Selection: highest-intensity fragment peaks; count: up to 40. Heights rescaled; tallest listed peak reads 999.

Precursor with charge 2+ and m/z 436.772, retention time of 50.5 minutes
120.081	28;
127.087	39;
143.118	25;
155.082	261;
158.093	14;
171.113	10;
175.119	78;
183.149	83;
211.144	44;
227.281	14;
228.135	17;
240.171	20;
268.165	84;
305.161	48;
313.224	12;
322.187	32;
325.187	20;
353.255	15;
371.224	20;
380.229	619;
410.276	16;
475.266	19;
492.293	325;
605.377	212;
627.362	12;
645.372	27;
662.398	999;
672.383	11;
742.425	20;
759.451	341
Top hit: LPGLGLFR, 99%
Modifications: none
Chemical formula: C42H69N11O9
Theoretical neutral mass: 871.5280 Da
Share of listed intensity explained: 97%
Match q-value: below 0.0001
Marked peaks:
175.119 y1
322.187 y2
492.293 y4
605.377 y5
662.398 y6
759.451 y7
380.229 y7^2
211.144 b2
268.165 b3
158.093 y1-NH3
305.161 y2-NH3
475.266 y4-NH3
645.372 y6-NH3
742.425 y7-NH3
183.149 a2
240.171 a3
127.087 PG-CO internal
143.118 GL-CO internal
155.082 PG internal
171.113 GL internal
228.135 GLG internal
325.187 PGLG internal
120.081 Imm-F

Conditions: Protein digestion was performed with trypsin. The peptide ions were fragmented by HCD.